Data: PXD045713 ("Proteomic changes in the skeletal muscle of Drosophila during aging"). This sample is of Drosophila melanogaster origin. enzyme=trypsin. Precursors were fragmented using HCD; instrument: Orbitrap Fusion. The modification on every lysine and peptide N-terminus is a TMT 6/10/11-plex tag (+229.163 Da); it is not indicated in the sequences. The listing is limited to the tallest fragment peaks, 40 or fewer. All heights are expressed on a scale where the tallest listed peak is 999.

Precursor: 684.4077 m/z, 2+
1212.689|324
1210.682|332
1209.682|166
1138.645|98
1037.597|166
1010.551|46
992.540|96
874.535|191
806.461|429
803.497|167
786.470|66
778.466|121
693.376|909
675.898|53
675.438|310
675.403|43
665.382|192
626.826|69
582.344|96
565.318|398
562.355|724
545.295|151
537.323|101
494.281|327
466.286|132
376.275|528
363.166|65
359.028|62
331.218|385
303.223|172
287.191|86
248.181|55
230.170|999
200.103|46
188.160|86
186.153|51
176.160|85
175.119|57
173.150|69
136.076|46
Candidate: TYAQIWK
Match confidence: 99%
Modifications: only the fixed ones; Molecular formula: C60[13C]8H104N12[15N]2O15; Mass error: -0.5 ppm; Species: Drosophila melanogaster
Annotated peaks:
| m/z | ion |
|---|---|
| 376.28 | y1 |
| 562.36 | y2 |
| 675.44 | y3 |
| 803.50 | y4 |
| 874.54 | y5 |
| 1037.60 | y6 |
| 331.22 | b1 |
| 494.28 | b2 |
| 565.32 | b3 |
| 693.38 | b4 |
| 806.46 | b5 |
| 992.54 | b6 |
| 786.47 | y4-NH3 |
| 303.22 | a1 |
| 466.29 | a2 |
| 537.32 | a3 |
| 665.38 | a4 |
| 778.47 | a5 |
| 675.40 | precursor-H2O++ |
| 675.90 | precursor-NH3++ |
| 200.10 | int. AQ |
| 363.17 | int. YAQ |
| 136.08 | immonium Y |
| 230.17 | intact tag |